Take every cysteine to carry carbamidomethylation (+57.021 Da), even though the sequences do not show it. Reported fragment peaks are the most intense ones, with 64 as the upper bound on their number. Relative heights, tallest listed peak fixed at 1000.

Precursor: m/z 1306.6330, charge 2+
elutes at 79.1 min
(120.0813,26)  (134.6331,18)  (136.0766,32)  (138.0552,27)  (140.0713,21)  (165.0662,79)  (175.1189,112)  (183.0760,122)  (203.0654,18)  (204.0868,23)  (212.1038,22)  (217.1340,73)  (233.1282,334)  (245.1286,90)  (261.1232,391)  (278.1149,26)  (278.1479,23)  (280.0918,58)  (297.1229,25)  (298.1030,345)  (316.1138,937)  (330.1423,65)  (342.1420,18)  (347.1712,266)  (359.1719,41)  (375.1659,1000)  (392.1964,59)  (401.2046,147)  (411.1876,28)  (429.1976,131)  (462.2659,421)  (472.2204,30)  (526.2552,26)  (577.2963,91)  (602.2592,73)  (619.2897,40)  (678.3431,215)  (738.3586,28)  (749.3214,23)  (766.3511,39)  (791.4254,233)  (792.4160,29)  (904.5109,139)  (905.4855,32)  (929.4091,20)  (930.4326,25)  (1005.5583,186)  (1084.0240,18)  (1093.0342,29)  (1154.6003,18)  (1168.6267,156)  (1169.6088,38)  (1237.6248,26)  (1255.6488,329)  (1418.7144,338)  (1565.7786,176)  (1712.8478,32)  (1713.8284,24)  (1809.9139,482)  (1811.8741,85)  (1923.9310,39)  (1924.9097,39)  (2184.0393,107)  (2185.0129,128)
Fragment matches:
mz,ion
120.0813,F immonium
136.0766,Y immonium
175.1189,y1
183.0760,b2-H2O
203.0654,internal SD
212.1038,internal NP
217.1340,internal PF-CO
233.1282,internal PY-CO
245.1286,internal PF
261.1232,internal PY
278.1149,internal YN
298.1030,b3-H2O
316.1138,b3
359.1719,internal NPF
375.1659,internal PYN
392.1964,internal PFF
401.2046,a4
411.1876,b4-H2O
429.1976,b4
462.2659,y4
472.2204,internal PYNP
526.2552,b5
577.2963,y5
619.2897,internal PYNPF
678.3431,y6
766.3511,internal PYNPFF
791.4254,y7
904.5109,y8
1005.5583,y9
1084.0240,y18-NH3^2
1168.6267,y10
1237.6248,y11-H2O
1255.6488,y11
1418.7144,y12
1565.7786,y13
1712.8478,y14
1809.9139,y15
1923.9310,y16
2184.0393,y18
ID: [+42.0106]-ASDIPYNPFFYSYTLLTDSSIR (85%)
Modified residues: acetylation on the N-terminus
Chemical formula: C122H174N26O38
Monoisotopic mass: 2611.2482 Da
Precursor mass error: +1.2 ppm
Bond coverage: 17 of 21
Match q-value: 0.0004
Protein match: Xaa-Pro aminopeptidase 2 (XPNPEP2, O43895)
Location: 253-274
Measured neutral mass: 2611.251 Da
Stretches of unproven order: A1-D3, S19-I21

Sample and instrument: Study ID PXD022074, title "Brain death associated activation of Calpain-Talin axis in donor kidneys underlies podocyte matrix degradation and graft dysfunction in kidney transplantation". Derived from Homo sapiens. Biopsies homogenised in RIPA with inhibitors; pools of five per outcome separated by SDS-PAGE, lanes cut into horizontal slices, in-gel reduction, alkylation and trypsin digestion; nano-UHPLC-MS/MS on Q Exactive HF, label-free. The proteins were cleaved with trypsin. Mass spectrometer: Q Exactive HF.